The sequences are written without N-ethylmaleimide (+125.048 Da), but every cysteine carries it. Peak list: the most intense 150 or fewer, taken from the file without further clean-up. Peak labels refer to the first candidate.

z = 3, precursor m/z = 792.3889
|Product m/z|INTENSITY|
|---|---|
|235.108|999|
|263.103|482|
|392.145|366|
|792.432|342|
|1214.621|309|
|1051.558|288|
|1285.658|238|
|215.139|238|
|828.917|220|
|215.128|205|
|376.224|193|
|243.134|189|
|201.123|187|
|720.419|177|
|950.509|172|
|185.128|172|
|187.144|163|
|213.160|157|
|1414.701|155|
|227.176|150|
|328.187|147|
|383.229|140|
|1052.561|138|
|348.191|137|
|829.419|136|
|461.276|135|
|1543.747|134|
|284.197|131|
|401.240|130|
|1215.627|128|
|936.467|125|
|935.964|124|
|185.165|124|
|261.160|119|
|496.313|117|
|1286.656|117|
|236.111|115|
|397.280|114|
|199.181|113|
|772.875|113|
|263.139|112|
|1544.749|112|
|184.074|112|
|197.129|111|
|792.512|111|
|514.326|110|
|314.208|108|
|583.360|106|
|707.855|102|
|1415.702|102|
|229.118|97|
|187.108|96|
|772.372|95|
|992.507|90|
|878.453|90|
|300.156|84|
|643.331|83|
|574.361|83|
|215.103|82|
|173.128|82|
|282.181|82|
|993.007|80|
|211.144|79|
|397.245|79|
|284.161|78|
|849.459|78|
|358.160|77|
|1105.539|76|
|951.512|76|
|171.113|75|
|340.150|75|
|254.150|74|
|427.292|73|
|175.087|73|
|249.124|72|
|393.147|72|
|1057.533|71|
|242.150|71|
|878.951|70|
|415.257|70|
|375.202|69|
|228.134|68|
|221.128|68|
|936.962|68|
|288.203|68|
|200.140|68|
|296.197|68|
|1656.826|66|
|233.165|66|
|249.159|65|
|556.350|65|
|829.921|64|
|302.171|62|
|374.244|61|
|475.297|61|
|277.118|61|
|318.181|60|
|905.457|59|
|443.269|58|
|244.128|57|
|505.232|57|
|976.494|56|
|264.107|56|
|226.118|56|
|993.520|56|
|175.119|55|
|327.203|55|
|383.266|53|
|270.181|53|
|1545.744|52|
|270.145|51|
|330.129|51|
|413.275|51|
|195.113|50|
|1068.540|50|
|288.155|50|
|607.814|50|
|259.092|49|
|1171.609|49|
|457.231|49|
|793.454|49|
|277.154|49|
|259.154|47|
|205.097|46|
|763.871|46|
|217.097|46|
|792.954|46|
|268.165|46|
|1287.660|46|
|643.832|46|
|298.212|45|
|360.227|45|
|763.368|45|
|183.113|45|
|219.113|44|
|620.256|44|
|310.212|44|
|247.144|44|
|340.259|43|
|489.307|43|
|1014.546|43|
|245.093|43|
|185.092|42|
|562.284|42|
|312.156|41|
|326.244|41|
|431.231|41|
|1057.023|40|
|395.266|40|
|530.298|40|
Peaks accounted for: 185.13 (y1); 284.20 (y2); 397.28 (y3); 583.36 (y4); 720.42 (y5); 849.46 (y6); 950.51 (y7); 1051.56 (y8); 1214.62 (y9); 607.81 (y9²⁺); 1285.66 (y10); 643.33 (y10²⁺); 1414.70 (y11); 707.86 (y11²⁺); 1543.75 (y12); 772.37 (y12²⁺); 1656.83 (y13); 828.92 (y13²⁺); 878.45 (y14²⁺); 935.96 (y15²⁺); 992.51 (y16²⁺); 1057.02 (y17²⁺); 263.10 (b2); 392.15 (b3); 505.23 (b4); 620.26 (b5); 763.37 (y12-H2O²⁺); 245.09 (b2-H2O); 235.11 (a2); 185.17 (internal VL-CO); 187.11 (internal DV-CO); 201.12 (internal LD-CO); 213.16 (internal VL); 215.10 (internal DV); 215.14 (internal EL-CO); 229.12 (internal LD); 243.13 (internal EL); 249.12 (internal FE-CO); 259.09 (internal EE); 277.12 (internal FE); 328.19 (internal LDV); 330.13 (internal EEA); 340.15 (internal ELD-H2O); 358.16 (internal ELD); 457.23 (internal ELDV); 236.11 (a2 M+1); 264.11 (b2 M+1); 393.15 (b3 M+1); 643.83 (y10²⁺ M+1); 763.87 (y12-H2O²⁺ M+1); 772.88 (y12²⁺ M+1); 829.42 (y13²⁺ M+1); 829.92 (y13²⁺ M+2); 878.95 (y14²⁺ M+1); 936.47 (y15²⁺ M+1); 936.96 (y15²⁺ M+2); 951.51 (y7 M+1); 993.01 (y16²⁺ M+1); 1052.56 (y8 M+1); 1057.53 (y17²⁺ M+1); 1215.63 (y9 M+1); 1286.66 (y10 M+1); 1287.66 (y10 M+2); 1415.70 (y11 M+1); 1544.75 (y12 M+1); 1545.74 (y12 M+2)
Candidates:
  DFELDVLEEAYTTEHWLVR[Label:13C(6)15N(4)], firm, 99%
Formula: C102[13C]6H157N21[15N]4O35
Backbone bonds with an ion: 17 of 18
Residues the ladder does not order: D1-F2

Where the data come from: The proteins were cleaved with trypsin. Fragmentation: HCD; instrument: Q Exactive HF.